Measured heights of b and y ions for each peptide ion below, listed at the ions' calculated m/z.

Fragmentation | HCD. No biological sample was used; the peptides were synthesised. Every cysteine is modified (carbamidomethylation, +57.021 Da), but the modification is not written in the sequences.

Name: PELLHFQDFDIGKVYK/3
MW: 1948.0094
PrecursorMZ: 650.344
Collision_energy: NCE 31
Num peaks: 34
147.1128 46 y1
227.1026 100 b2
295.6685 40 b5 2+
310.1761 74 y2
340.1867 58 b3
354.2262 9 y6 2+
369.2027 11 b6 2+
409.2445 26 y3
433.2320 33 b7 2+
453.2708 13 b4
485.2738 27 y8 2+
490.7455 76 b8 2+
564.2797 7 b9 2+
590.3297 55 b5
594.3610 55 y5
606.8166 9 y10 2+
621.7931 85 b10 2+
680.3508 28 y11 2+
707.4450 56 y6
737.3981 23 b6
748.8802 100 y12 2+
805.4223 46 y13 2+
820.4276 32 b14 2+
822.4720 50 y7
861.9643 92 y14 2+
926.4856 99 y15 2+
969.5404 34 y8
980.4836 33 b8
1084.5674 41 y9
1127.5520 11 b9
1212.6259 15 y10
1242.5790 35 b10
1359.6943 15 y11
1412.6844 10 b12

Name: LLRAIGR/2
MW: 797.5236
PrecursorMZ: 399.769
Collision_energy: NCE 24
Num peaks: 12
175.1190 68 y1
227.1754 34 b2
232.1404 21 y2
286.6850 31 y5 2+
343.2270 20 y6 2+
345.2245 18 y3
383.2765 35 b3
416.2616 100 y4
454.3136 11 b4
567.3977 44 b5
572.3627 7 y5
624.4191 78 b6

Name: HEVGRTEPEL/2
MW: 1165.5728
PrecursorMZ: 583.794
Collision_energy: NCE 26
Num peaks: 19
132.1019 2 y1
261.1445 1 y2
267.1088 69 b2
358.1973 29 y3
366.1772 11 b3
405.1987 8 b7 2+
453.7250 7 b8 2+
487.2399 1 y4
515.2642 1 y9 2+
518.2463 54 b9 2+
579.2997 3 b5
588.2875 1 y5
680.3475 1 b6
744.3887 1 y6
801.4101 24 y7
809.3900 31 b7
900.4785 100 y8
1029.5211 57 y9
1035.4854 4 b9

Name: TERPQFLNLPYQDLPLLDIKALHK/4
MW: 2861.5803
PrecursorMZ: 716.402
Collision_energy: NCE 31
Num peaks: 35
147.1128 11 y1
231.0975 7 b2
284.1717 14 y2
306.6586 5 b5 2+
355.2396 8 y6 2+
380.1928 17 b6 2+
387.1987 11 b3
397.2558 2 y3
436.7349 23 b7 2+
468.2929 13 y4
469.2951 6 y8 2+
493.7563 35 b8 2+
550.2984 47 b9 2+
574.3635 25 y10 2+
588.6733 34 y15 3+
596.3879 13 y5
612.3100 24 b5
630.9055 11 y11 2+
688.4190 12 y12 2+
709.4719 16 y6
752.4483 22 y13 2+
759.3784 46 b6
824.4988 22 y7
833.9800 24 y14 2+
872.4625 26 b7
882.5063 84 y15 2+
937.5829 11 y8
939.0484 2 y16 2+
986.5054 100 b8
996.0698 4 y17 2+
1050.6670 7 y9
1099.5895 46 b9
1147.7197 84 y10
1260.8038 9 y11
1375.8308 10 y12

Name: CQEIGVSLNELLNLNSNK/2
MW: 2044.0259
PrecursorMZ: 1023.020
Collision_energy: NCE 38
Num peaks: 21
147.1128 3 y1
261.1557 10 y2
289.0965 82 b2
348.1878 14 y3
418.1391 100 b3
462.2307 25 y4
531.2231 6 b4
575.3148 18 y5
588.2446 5 b5
687.3130 1 b6
689.3577 29 y6
774.3451 1 b7
802.4418 17 y7
915.5258 9 y8
1044.5684 4 y9
1158.6113 5 y10
1271.6954 2 y11
1358.7274 8 y12
1457.7958 1 y13
1514.8173 4 y14
1627.9014 2 y15

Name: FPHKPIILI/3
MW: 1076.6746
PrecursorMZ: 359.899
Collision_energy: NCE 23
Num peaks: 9
132.1019 93 y1
245.1284 8 b2
245.1860 11 y2
360.7132 17 b6 2+
417.2552 100 b7 2+
465.8104 7 y8 2+
473.7973 62 b8 2+
720.4191 18 b6
833.5032 44 b7

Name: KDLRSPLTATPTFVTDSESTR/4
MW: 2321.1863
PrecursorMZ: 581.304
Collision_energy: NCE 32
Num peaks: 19
175.1190 17 y1
244.1292 4 b2
276.1666 9 y2
363.1987 23 y3
398.1776 7 y7 2+
491.7876 12 b9 2+
492.2412 14 y4
542.3115 61 b10 2+
543.6384 8 b15 3+
579.2733 60 y5
581.9807 13 b16 3+
590.8379 11 b11 2+
641.3617 46 b12 2+
694.3002 67 y6
714.8959 35 b13 2+
764.4301 12 b14 2+
795.3479 100 y7
894.4163 16 y8
1083.6157 17 b10

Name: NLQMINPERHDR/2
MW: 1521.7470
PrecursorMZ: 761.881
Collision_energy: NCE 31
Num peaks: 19
175.1190 100 y1
228.1343 15 b2
290.1459 5 y2
356.1928 33 b3
405.2043 3 y6 2+
427.2048 14 y3
462.2257 7 y7 2+
487.2333 22 b4
583.3059 15 y4
584.2880 5 y9 2+
600.3174 6 b5
648.3173 9 y10 2+
704.8593 8 y11 2+
809.4012 6 y6
923.4442 5 y7
940.4557 4 b8
1096.5568 10 b9
1233.6157 4 b10
1348.6427 71 b11

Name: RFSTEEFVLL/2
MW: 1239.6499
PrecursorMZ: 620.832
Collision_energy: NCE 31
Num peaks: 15
132.1019 9 y1
245.1860 47 y2
304.1768 1 b2
311.1532 1 b5 2+
344.2544 1 y3
375.6745 5 b6 2+
449.2087 8 b7 2+
492.2565 2 b4
498.7429 3 b8 2+
555.2849 1 b9 2+
621.2991 10 b5
750.3417 53 b6
897.4101 86 b7
996.4785 100 b8
1109.5626 13 b9

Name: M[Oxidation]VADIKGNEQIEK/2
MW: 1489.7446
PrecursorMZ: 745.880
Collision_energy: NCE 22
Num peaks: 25
147.1128 19 y1
247.1111 40 b2
276.1554 45 y2
318.1482 30 b3
389.2395 22 y3
433.1751 100 b4
517.2980 20 y4
529.7957 13 y9 2+
546.2592 60 b5
551.7635 15 b10 2+
587.3091 13 y10 2+
608.3055 23 b11 2+
622.8277 66 y11 2+
672.8268 30 b12 2+
674.3542 21 b6
731.3756 10 b7
760.3835 11 y6
817.4050 95 y7
945.5000 66 y8
974.4612 15 b9
1058.5841 77 y9
1173.6110 39 y10
1215.6038 22 b11
1244.6481 28 y11
1344.6464 23 b12

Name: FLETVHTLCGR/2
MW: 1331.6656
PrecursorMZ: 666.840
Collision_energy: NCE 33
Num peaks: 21
175.1190 18 y1
232.1404 6 y2
261.1598 45 b2
372.1845 35 y6 2+
390.2024 13 b3
392.1711 12 y3
421.7187 3 y7 2+
472.2426 15 y8 2+
491.2500 9 b4
505.2551 19 y4
536.7639 21 y9 2+
593.3058 15 y10 2+
606.3028 62 y5
743.3617 100 y6
828.4250 5 b7
842.4301 26 y7
941.5091 3 b8
943.4778 34 y8
1072.5204 49 y9
1158.5612 3 b10
1185.6045 3 y10

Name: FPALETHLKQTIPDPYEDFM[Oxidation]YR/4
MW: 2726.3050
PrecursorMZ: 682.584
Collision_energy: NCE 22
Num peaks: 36
175.1190 7 y1
245.1284 5 b2
316.1656 3 b3
316.6467 5 y4 2+
338.1823 9 y2
374.1602 4 y5 2+
429.2496 3 b4
438.6815 9 y6 2+
460.5942 4 b12 3+
485.2177 8 y3
492.9452 3 b13 3+
519.2925 2 b9 2+
520.2131 3 y7 2+
531.2875 36 b14 3+
558.2922 5 b5
563.6384 59 b15 3+
568.7395 100 y8 2+
583.3218 32 b10 2+
617.9929 27 b16 3+
632.2861 16 y4
633.8457 10 b11 2+
661.0070 32 b17 3+
674.7794 50 y10 2+
690.3877 83 b12 2+
699.3494 15 b18 3+
747.3130 49 y5
796.4276 84 b14 2+
828.4019 9 y20 3+
844.9540 19 b15 2+
876.3557 73 y6
909.4828 5 b8
926.4856 12 b16 2+
1039.4189 11 y7
1048.5204 5 b18 2+
1136.4717 11 y8
1348.5514 4 y10